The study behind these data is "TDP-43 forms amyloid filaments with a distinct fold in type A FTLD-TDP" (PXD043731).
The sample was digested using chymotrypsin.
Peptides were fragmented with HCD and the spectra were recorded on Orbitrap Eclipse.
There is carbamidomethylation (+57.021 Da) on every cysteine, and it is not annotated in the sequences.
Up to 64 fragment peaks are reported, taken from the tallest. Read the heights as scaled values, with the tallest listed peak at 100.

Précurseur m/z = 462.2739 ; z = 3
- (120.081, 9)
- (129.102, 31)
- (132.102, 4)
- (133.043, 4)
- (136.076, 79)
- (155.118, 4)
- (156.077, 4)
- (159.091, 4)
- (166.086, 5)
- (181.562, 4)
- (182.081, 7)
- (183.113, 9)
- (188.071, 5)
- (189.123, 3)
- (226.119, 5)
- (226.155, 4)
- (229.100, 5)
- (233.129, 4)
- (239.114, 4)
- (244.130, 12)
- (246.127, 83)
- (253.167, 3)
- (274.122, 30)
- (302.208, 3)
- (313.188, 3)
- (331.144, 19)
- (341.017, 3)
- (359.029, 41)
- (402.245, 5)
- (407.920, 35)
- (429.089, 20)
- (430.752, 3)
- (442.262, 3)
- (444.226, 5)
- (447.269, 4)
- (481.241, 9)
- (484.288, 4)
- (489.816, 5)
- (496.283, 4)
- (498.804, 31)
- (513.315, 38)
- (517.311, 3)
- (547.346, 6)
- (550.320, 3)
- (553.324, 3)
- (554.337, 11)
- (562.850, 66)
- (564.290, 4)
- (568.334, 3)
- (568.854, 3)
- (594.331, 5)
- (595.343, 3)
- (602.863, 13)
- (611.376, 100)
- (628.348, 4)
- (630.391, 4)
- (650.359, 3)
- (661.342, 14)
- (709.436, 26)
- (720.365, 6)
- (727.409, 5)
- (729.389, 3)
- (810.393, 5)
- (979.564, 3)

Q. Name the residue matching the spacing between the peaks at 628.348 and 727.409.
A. The difference is 99.061, which corresponds to valine (V), residue mass 99.068.

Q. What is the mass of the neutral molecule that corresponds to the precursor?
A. 1383.800 Da = 3 × (m/z − 1.00728).

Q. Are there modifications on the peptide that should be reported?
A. Negative.

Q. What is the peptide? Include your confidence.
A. YPKLRVDIRPQ
Confidence: 99%

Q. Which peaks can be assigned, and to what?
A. 136.076 = imm Y | 226.119 = y2-H2O | 226.155 = int PK | 233.129 = a2 | 244.130 = y2 | 407.920 = y10³⁺ | 442.262 = y7²⁺ | 484.288 = b4-H2O | 496.283 = y4-NH3 | 498.804 = y8²⁺ | 513.315 = y4 | 554.337 = y9-NH3²⁺ | 562.850 = y9²⁺ | 602.863 = y10-NH3²⁺ | 611.376 = y10²⁺ | 628.348 = y5 | 709.436 = int PKLRVD | 727.409 = y6 | 979.564 = y8-NH3